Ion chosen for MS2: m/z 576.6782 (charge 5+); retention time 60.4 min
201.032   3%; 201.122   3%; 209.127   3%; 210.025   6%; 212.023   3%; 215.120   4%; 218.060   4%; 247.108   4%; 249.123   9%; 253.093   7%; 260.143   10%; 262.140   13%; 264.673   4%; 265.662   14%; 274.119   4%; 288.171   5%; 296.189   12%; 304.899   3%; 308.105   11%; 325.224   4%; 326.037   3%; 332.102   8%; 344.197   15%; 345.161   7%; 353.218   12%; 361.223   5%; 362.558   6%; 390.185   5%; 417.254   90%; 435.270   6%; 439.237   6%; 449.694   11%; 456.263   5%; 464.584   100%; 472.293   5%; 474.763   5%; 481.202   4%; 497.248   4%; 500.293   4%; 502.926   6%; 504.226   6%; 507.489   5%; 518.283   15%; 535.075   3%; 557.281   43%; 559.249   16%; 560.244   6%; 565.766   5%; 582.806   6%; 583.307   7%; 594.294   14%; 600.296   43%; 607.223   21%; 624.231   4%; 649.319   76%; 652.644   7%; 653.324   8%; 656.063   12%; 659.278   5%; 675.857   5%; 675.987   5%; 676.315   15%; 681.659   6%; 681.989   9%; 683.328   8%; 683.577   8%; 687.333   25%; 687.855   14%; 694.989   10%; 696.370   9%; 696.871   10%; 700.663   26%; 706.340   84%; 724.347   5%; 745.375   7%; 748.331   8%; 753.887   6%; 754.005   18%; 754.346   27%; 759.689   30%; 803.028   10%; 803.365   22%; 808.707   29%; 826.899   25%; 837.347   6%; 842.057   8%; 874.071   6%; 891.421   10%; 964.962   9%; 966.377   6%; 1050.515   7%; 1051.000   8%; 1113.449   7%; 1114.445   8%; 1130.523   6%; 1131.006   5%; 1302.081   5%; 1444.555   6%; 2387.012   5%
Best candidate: MKPVFC[Carbamidomethyl]GNFEYDARESDLERLFR [near certain]
Share of listed intensity explained: 61%; Residues the ladder does not order: M1-K2, P3-V4, A13-R14, L18-E19, L21-R23
Interpreted peaks: 218.06 = internal-C[Carbamidomethyl]G, 260.14 = b2, 296.19 = y4^2, 308.11 = internal-FC[Carbamidomethyl], 325.22 = internal-KPV, 332.10 = internal-C[Carbamidomethyl]GN, 344.20 = internal-PVF, 417.25 = y6^2, 435.27 = y3, 439.24 = b4-17, 456.26 = b4, 464.58 = y11^3, 472.29 = internal-KPVF, 474.76 = y7^2, 502.93 = y12^3, 504.23 = internal-PVFC[Carbamidomethyl], 518.28 = y8^2, 557.28 = y13^3, 582.81 = y9^2, 583.31 = y9^2 isotope, 600.30 = y14^3, 649.32 = y15^3, 687.33 = y16^3, 687.86 = y11-17^2, 696.37 = y11^2, 696.87 = y11^2 isotope, 706.34 = y17^3, 745.38 = y12-17^2, 753.89 = y12^2, 759.69 = y18^3, 803.37 = b7-17, 808.71 = y19^3, 826.90 = y13-17^2, 874.07 = y21^3, 891.42 = y14-17^2, 964.96 = y15-17^2

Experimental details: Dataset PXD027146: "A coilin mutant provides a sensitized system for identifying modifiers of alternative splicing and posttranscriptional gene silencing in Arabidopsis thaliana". Source organism: Arabidopsis thaliana. Recorded for this sample: strain: Col-0; material: seedlings; time: 2 weeks old. Digested with trypsin. Which instrument and fragmentation? Q Exactive and HCD.